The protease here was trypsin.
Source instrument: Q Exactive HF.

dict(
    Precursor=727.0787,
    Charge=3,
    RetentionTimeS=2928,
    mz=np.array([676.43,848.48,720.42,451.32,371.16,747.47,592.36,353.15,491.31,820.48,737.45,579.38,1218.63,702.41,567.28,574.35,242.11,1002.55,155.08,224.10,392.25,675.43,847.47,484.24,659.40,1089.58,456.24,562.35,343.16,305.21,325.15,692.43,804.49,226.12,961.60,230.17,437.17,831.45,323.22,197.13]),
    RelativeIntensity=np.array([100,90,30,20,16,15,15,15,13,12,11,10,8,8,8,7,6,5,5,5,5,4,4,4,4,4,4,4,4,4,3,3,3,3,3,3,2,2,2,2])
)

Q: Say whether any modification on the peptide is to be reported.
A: Yes, it carries a TMTpro tag on the N-terminus and a TMTpro tag on K15.

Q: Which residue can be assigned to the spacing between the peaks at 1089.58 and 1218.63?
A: The residue matching the gap of 129.05 is glutamate (E), residue mass 129.04.

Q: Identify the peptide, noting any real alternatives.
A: [+304.2071]-SVTQQPGSEITAPQK[+304.2071]
ID confidence: 0.99

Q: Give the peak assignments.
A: int. PG at 155.08 | int. PGS-H2O at 224.10 | int. QP at 226.12 | int. PGS at 242.11 | intact tag at 305.21 | int. PGSE at 371.16 | b(1) at 392.25 | y(1) at 451.32 | int. PGSEI at 484.24 | b(2) at 491.31 | y(2)-NH3 at 562.35 | b(3)-H2O at 574.35 | y(2) at 579.38 | b(3) at 592.36 | y(3)-NH3 at 659.40 | y(3) at 676.43 | a(4) at 692.43 | b(4)-H2O at 702.41 | b(4) at 720.42 | y(4) at 747.47 | a(5) at 820.48 | b(5)-NH3 at 831.45 | b(5) at 848.48 | y(6) at 961.60 | b(7) at 1002.55 | b(8) at 1089.58 | b(9) at 1218.63

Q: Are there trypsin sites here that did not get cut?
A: The peptide contains none.